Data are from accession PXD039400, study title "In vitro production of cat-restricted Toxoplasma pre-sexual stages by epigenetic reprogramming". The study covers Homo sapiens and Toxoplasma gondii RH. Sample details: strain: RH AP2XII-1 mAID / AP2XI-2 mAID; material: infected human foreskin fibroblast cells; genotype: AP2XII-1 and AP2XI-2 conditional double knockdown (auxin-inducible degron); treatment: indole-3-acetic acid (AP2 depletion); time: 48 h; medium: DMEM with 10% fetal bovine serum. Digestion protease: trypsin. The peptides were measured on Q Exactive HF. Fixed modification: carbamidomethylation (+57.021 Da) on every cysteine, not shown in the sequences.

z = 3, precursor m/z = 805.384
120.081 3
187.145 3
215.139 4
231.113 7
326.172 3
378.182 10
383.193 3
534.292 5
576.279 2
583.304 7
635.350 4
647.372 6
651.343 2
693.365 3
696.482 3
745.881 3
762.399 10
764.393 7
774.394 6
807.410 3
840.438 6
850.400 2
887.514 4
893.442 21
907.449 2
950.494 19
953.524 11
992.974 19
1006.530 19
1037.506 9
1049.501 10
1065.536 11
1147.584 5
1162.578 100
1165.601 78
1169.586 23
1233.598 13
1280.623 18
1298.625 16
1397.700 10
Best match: GAFFDEAEGPLDPDLFQFDRK (confidence 0.90)
Modifications: none
Elemental formula: C111H156N26O35
Theoretical neutral mass: 2413.1226 Da
Protein's organism: Toxoplasma gondii
Precursor neutral mass: 2413.130 Da
Residues whose order the peaks leave open: G1-E8, P10-L11, P13-D14, Q17-K21
Annotation:
immonium F	120.081
int(PLD)	326.172
int(GPLD)	383.193
y9(2+)	583.304
y5	693.365
y12(2+)	745.881
y13(2+)	774.394
y6	840.438
y7	953.524
y9-H2O	1147.584
y9	1165.601
y10	1280.623